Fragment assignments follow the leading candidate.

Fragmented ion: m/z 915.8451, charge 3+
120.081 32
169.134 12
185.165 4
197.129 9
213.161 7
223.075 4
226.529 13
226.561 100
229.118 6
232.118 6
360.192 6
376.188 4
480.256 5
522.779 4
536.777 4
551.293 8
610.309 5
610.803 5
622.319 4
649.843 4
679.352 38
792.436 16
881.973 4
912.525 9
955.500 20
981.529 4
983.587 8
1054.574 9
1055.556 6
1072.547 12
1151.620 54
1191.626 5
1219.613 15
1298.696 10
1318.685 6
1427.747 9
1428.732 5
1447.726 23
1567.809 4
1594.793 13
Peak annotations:
- 983.587: y10
- 551.293: b5
- 881.973: b15++
Call: (-17.03)-QKDPVKWLLSQEVIDPGITALNLGK (confidence 60%)
Measured neutral mass: 2744.513 Da

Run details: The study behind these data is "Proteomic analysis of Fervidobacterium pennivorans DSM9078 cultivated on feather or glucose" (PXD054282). The sample was obtained from Fervidobacterium pennivorans DSM 9078. Experimental condition: strain: DSM 9078; genome: CP003260. Proteolytic enzyme: trypsin. Measurements were performed with Orbitrap Exploris 480 as the instrument.